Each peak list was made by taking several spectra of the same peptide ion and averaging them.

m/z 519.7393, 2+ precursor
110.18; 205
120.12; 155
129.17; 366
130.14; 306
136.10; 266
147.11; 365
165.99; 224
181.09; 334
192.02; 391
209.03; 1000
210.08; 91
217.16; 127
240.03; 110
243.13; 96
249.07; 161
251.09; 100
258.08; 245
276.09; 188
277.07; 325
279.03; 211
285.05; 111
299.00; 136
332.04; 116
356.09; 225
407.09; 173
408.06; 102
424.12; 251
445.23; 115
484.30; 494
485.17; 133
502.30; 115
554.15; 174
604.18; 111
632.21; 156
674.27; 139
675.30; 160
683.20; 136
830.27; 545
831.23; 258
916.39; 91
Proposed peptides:
1) AHFEFMEK (confidence 99%)
Monoisotopic mass: 1037.4641 Da; Share of listed intensity explained: 57%; Cleavages seen: 7 of 7
Annotated peaks: 120.12: imm. F | 129.17: y1-H2O | 147.11: y1 | 181.09: a2 | 209.03: b2 | 243.13: b4²⁺ | 258.08: y2-H2O | 276.09: y2 | 356.09: b3 | 407.09: y3 | 484.30: y7²⁺ | 485.17: b4 | 554.15: y4 | 604.18: a5 | 632.21: b5 | 683.20: y5 | 830.27: y6 | 831.23: y6 iso1

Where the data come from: Sample: Zea mays. Ion dissociation was performed by HCD. Fragment tolerance: 0.5 m/z.